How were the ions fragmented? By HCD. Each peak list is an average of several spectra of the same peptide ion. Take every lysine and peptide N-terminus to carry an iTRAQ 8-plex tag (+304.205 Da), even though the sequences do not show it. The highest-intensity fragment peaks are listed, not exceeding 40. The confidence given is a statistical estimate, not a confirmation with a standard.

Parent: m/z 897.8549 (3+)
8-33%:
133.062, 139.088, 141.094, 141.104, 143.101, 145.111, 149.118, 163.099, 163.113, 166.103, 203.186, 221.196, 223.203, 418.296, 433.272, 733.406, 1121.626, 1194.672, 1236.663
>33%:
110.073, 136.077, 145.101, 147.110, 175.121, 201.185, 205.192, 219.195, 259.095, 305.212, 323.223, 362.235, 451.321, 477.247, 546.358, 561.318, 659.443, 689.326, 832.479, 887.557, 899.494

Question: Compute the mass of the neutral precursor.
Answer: 2690.543 Da, the result of (m/z minus 1.00728) times 3.

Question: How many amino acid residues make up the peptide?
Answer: Residues: 20.

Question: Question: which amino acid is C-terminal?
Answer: Arginine [R].

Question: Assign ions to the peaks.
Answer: 175.121 y1, 477.247 y4, 689.326 y6, 1121.626 y7, 561.318 y7^2, 1236.663 y8, 362.235 b1, 433.272 b2, 546.358 b3, 659.443 b4, 887.557 b6, 305.212 intact tag

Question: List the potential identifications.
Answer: GALLLDISGVIVDKPDSSQR
Probability: 0.99
Other possibilities: nothing close

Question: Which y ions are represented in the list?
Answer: y1, y4, y6, y7 and y8.